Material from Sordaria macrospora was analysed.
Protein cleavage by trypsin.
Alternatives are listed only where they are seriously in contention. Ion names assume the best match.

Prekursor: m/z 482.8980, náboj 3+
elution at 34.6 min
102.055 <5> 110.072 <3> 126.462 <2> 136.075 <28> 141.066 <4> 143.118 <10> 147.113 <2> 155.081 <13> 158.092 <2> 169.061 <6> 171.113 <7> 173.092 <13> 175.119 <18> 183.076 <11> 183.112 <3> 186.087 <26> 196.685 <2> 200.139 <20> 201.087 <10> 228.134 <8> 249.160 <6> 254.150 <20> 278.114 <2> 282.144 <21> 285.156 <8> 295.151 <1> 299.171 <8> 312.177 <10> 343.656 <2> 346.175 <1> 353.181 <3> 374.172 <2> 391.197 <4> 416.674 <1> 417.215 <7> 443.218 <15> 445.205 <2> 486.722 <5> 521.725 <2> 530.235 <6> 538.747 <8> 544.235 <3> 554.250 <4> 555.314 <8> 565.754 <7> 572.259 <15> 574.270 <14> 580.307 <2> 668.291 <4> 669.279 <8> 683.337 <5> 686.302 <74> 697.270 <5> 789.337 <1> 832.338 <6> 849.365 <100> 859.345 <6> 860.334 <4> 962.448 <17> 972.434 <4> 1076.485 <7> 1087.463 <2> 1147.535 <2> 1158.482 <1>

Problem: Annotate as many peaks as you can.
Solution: y1 +R = 175.119, y2 +H = 312.177, y3 +M = 443.218, y4 +E = 572.259, y5 +N = 686.302, y5^2 = 343.656, y6 +Y = 849.365, y7 +L = 962.448, y8 +N = 1076.485, y8^2 = 538.747, y9 +A = 1147.535, y9^2 = 574.270, b2 +EA = 201.087, y1-NH3 = 158.092, y2-NH3 = 295.151, y4-H2O = 554.250, y5-H2O = 668.291, y5-NH3 = 669.279, y6-NH3 = 832.338, y6-NH3^2 = 416.674, y8-NH3^2 = 530.235, y9-NH3^2 = 565.754, b2-H2O = 183.076, b3-H2O = 282.144, b4-H2O = 353.181, b6-H2O = 580.307, a1 = 102.055, a2 = 173.092, int. AV-CO = 143.118, int. AV = 171.113, int. AN = 186.087, int. NL-CO = 200.139, int. NL = 228.134, int. YN = 278.114, int. VAN = 285.156, int. ANL = 299.171, int. NLY = 391.197, Imm-H = 110.072, Imm-Y = 136.075

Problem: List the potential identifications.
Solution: EAVANLYNEMHR
Est. probability: 0.99
Lower-ranked matches: nothing close

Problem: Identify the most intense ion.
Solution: m/z 849.365 is labelled y6, which refers to the last 6 residues (YNEMHR), charge 1+.

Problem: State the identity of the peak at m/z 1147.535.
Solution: At m/z 1147.535 the ion is y9, which denotes the last 9 residues (ANLYNEMHR), charge 1+.